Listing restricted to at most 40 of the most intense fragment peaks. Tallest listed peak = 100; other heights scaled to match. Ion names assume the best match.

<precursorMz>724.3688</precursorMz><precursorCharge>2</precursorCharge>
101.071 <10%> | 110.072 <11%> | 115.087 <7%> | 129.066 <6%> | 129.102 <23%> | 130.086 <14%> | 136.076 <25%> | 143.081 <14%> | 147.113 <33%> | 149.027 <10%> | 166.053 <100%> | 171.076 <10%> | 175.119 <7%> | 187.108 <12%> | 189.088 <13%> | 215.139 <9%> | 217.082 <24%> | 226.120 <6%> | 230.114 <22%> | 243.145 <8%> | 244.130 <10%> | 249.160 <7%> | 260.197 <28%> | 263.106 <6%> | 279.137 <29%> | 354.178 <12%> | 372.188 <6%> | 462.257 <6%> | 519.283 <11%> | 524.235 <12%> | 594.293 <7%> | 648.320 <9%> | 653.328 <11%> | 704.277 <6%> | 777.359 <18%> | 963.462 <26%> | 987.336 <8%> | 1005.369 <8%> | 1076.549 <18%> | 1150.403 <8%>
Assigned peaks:
147.113 y(1)+ +K
260.197 y(2)+ +I
462.257 y(4)+ +SD
519.283 y(5)+ +G
648.320 y(6)+ +E
777.359 y(7)+ +E
963.462 y(8)+ +K(+58.01)
1076.549 y(9)+ +L
653.328 y(11)++ +TQ
143.081 b(2)+ +AA
244.130 b(3)+ +T
372.188 b(4)+ +Q
129.102 y(1)-H2O+
130.086 y(1)-NH3+
594.293 y(10)-NH3++
226.120 b(3)-H2O+
354.178 b(4)-H2O+
115.087 a(2)+
101.071 Imm-Q
Proposed sequence: AATQLK(+58.01)EEGSDIK
Certainty: 0.75
Close rivals: something else 0.25

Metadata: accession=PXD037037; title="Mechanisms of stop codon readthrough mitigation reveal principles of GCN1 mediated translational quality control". The study covers Caenorhabditis elegans and Homo sapiens. The digestion used trypsin. The instrument in this experiment was Q Exactive HF; ions were fragmented by HCD.